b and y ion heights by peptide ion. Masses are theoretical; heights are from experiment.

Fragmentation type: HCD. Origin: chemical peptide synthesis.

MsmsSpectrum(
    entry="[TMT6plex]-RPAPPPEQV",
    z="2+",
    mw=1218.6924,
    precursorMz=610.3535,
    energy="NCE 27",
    m_z=np.array([246.145, 326.211, 374.737, 386.271, 423.263, 472.240, 487.785, 551.814, 554.361, 569.293, 651.414, 666.346, 748.467, 834.436, 974.562]),
    i=np.array([14, 6, 23, 12, 15, 8, 63, 100, 23, 12, 8, 39, 6, 8, 18]),
    annotation=["y2", "b4^2", "b5^2", "b1", "b6^2", "y4", "b7^2", "b8^2", "b3", "y5", "b4", "y6", "b5", "y8", "b7"]
)

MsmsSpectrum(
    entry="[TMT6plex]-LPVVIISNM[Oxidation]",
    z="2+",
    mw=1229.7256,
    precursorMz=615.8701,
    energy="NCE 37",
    m_z=np.array([166.053, 280.096, 343.254, 367.128, 440.307, 480.212, 539.375, 638.444, 751.528, 864.612, 951.644]),
    i=np.array([27, 13, 34, 7, 3, 1, 29, 100, 68, 12, 3]),
    annotation=["y1", "y2", "b1", "y3", "b2", "y4", "b3", "b4", "b5", "b6", "b7"]
)

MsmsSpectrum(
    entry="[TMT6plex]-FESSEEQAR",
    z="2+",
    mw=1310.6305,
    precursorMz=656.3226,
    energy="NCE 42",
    m_z=np.array([175.119, 246.156, 374.215, 377.239, 503.257, 506.281, 593.313, 680.345, 806.364, 809.388, 935.406, 938.430, 1066.489]),
    i=np.array([100, 11, 19, 16, 18, 13, 16, 14, 15, 26, 5, 16, 7]),
    annotation=["y1", "y2", "y3", "b1", "y4", "b2", "b3", "b4", "y7", "b5", "y8", "b6", "b7"]
)

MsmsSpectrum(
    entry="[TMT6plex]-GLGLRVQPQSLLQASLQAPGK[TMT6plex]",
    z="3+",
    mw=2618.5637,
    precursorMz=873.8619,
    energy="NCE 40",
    m_z=np.array([265.679, 287.192, 363.745, 376.276, 400.276, 433.297, 457.297, 477.308, 525.835, 530.350, 570.381, 589.864, 601.387, 633.380, 689.922, 726.482, 729.446, 746.464, 810.493, 825.551, 842.530, 846.012, 889.528, 929.562, 946.070, 953.609, 1000.599, 1010.099, 1110.655, 1128.657, 1178.721, 1241.741, 1265.753, 1378.837, 1491.921, 1619.979]),
    i=np.array([6, 3, 3, 24, 3, 14, 3, 5, 2, 100, 4, 12, 38, 36, 36, 4, 11, 31, 43, 2, 5, 18, 14, 9, 1, 8, 6, 4, 1, 3, 3, 1, 4, 5, 5, 2]),
    annotation=["y3^2", "b1", "b5^2", "y1", "b2", "y2", "b3", "b7^2", "b8^2", "y3", "b4", "b9^2", "y4", "b10^2", "b11^2", "b5", "y5", "b12^2", "b13^2", "b6", "y6", "b14^2", "b15^2", "y7", "b16^2", "b7", "y8", "b17^2", "y19^2", "y9", "b9", "y10", "b10", "b11", "b12", "b13"]
)

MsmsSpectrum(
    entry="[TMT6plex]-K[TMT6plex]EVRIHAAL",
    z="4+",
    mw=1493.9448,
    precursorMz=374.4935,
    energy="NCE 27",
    m_z=np.array([132.102, 203.139, 324.552, 358.739, 362.246, 390.248, 407.933, 408.273, 431.612, 455.291, 611.395, 646.914]),
    i=np.array([15, 6, 2, 8, 1, 2, 100, 50, 83, 73, 5, 2]),
    annotation=["y1", "y2", "b4^3", "b2^2", "b5^3", "y7^2", "b6^3", "b3^2", "b7^3", "b8^3", "b6^2", "b7^2"]
)

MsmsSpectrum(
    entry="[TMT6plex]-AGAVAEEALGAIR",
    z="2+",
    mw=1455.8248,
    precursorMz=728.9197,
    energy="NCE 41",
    m_z=np.array([175.119, 288.203, 300.695, 301.207, 358.229, 359.240, 365.216, 416.262, 429.266, 429.738, 465.256, 528.334, 529.346, 599.371, 600.383, 728.414, 729.425, 857.457, 858.468, 928.494, 929.505, 1028.573, 1041.578, 1098.599, 1099.611, 1156.632, 1169.636]),
    i=np.array([83, 9, 1, 32, 32, 8, 2, 17, 56, 6, 4, 65, 17, 50, 56, 66, 100, 64, 23, 55, 41, 16, 10, 18, 15, 34, 9]),
    annotation=["y1", "y2", "y6^2", "b1", "b2", "y3", "y7^2", "y4", "b3", "y8^2", "y9^2", "b4", "y5", "b5", "y6", "b6", "y7", "b7", "y8", "b8", "y9", "y10", "b9", "b10", "y11", "y12", "b11"]
)

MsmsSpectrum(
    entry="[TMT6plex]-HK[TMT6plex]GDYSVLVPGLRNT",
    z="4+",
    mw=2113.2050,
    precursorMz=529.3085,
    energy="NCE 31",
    m_z=np.array([120.066, 329.188, 378.722, 382.882, 415.905, 448.771, 503.294, 530.303, 560.315, 573.819, 623.353, 657.368, 679.895, 729.429, 756.436, 869.520]),
    i=np.array([1, 57, 1, 6, 2, 11, 3, 10, 15, 34, 100, 93, 91, 13, 4, 1]),
    annotation=["y1", "y6^2", "y7^2", "b6^3", "b7^3", "b4^2", "y4", "b5^2", "y5", "b6^2", "b7^2", "y6", "b8^2", "b9^2", "y7", "y8"]
)

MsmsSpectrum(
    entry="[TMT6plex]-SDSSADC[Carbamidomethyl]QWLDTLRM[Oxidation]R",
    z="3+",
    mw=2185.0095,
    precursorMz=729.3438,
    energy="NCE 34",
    m_z=np.array([175.119, 296.173, 317.202, 322.154, 346.697, 404.211, 432.229, 460.753, 519.261, 553.792, 606.293, 677.330, 692.387, 697.837, 792.357, 807.414, 877.901, 932.938, 935.415, 952.388, 1006.456, 1080.447, 1266.526, 1494.637]),
    i=np.array([35, 3, 9, 6, 89, 6, 46, 2, 11, 3, 23, 32, 6, 43, 100, 3, 8, 11, 2, 12, 3, 28, 3, 5]),
    annotation=["y1", "y4^2", "b1", "y2", "y5^2", "y6^2", "b2", "y7^2", "b3", "y8^2", "b4", "b5", "y5", "y10^2", "b6", "y6", "y14^2", "b14^2", "y15^2", "b7", "b15^2", "b8", "b9", "b11"]
)

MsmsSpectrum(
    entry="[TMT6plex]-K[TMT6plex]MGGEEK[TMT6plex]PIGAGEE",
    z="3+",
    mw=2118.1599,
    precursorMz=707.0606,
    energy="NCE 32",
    m_z=np.array([148.060, 277.103, 294.218, 334.124, 359.738, 388.249, 405.162, 416.759, 462.183, 481.281, 545.802, 672.320, 724.431, 772.957, 829.499, 858.010, 893.529, 922.039, 986.561, 1029.578, 1090.597, 1158.620, 1401.706]),
    i=np.array([18, 4, 11, 7, 10, 8, 2, 7, 12, 22, 29, 42, 100, 7, 22, 16, 13, 10, 5, 7, 8, 6, 4]),
    annotation=["y1", "y2", "b1^2", "y3", "b2^2", "b3^2", "y4", "b4^2", "y5", "b5^2", "b6^2", "y7", "b7^2", "b8^2", "b9^2", "b10^2", "b11^2", "b12^2", "b13^2", "y8", "b6", "y9", "y12"]
)

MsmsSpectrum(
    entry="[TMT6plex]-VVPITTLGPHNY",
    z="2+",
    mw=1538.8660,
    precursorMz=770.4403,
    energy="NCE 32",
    m_z=np.array([182.081, 296.124, 329.239, 428.307, 433.183, 525.360, 530.236, 587.257, 622.882, 638.444, 679.903, 700.341, 739.492, 801.389, 840.539, 902.437, 953.623, 1010.645, 1015.521, 1107.698, 1112.573, 1211.642, 1244.756]),
    i=np.array([1, 4, 56, 97, 26, 3, 29, 38, 78, 24, 71, 13, 27, 7, 52, 8, 47, 100, 2, 1, 31, 11, 2]),
    annotation=["y1", "y2", "b1", "b2", "y3", "b3", "y4", "y5", "b10^2", "b4", "b11^2", "y6", "b5", "y7", "b6", "y8", "b7", "b8", "y9", "b9", "y10", "y11", "b10"]
)

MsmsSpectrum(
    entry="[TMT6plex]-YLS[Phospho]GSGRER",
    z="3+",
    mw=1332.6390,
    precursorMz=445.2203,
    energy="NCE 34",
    m_z=np.array([175.119, 230.635, 259.146, 304.162, 331.172, 393.234, 506.318, 517.284]),
    i=np.array([88, 2, 15, 31, 39, 100, 28, 67]),
    annotation=["y1", "y3^2", "y4^2", "y2", "y6^2", "b1", "b2", "y4"]
)

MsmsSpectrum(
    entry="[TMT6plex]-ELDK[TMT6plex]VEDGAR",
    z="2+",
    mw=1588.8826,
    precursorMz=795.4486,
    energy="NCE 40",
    m_z=np.array([175.119, 246.156, 303.178, 359.213, 418.204, 472.297, 502.290, 522.329, 547.247, 559.804, 586.850, 587.324, 616.346, 644.363, 646.315, 708.393, 944.582, 1003.573, 1043.650, 1172.693, 1231.684, 1287.720]),
    i=np.array([36, 3, 100, 22, 11, 8, 11, 2, 4, 1, 2, 25, 3, 10, 4, 2, 4, 10, 2, 2, 4, 5]),
    annotation=["y1", "y2", "y3", "b1", "y4", "b2", "y7^2", "b5^2", "y5", "y8^2", "b6^2", "b3", "y9^2", "b7^2", "y6", "b9^2", "b4", "y7", "b5", "b6", "y9", "b7"]
)

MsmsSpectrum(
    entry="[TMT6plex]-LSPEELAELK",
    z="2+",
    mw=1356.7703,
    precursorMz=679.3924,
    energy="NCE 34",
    m_z=np.array([147.113, 260.197, 343.254, 389.239, 430.286, 460.277, 656.382, 785.424, 898.508, 969.545, 1015.531, 1098.588, 1211.672]),
    i=np.array([41, 55, 15, 5, 25, 6, 21, 100, 52, 43, 5, 88, 24]),
    annotation=["y1", "y2", "b1", "y3", "b2", "y4", "b4", "b5", "b6", "b7", "y9", "b8", "b9"]
)

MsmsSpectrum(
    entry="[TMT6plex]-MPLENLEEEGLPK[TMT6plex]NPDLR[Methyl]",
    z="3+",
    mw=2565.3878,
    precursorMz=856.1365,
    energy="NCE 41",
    m_z=np.array([189.135, 302.219, 361.211, 458.263, 514.298, 541.830, 571.348, 626.882, 628.341, 691.404, 700.390, 814.433, 927.517, 1056.560, 1082.652, 1103.599, 1185.602, 1252.757, 1314.645, 1371.666, 1381.800, 1484.750]),
    i=np.array([22, 100, 37, 4, 4, 6, 10, 3, 3, 1, 11, 16, 4, 3, 6, 1, 1, 2, 1, 3, 1, 1]),
    annotation=["y1", "y2", "b1", "b2", "y4", "y7^2", "b3", "y9^2", "y5", "y10^2", "b4", "b5", "b6", "b7", "y7", "y17^2", "b8", "y9", "b9", "b10", "y10", "b11"]
)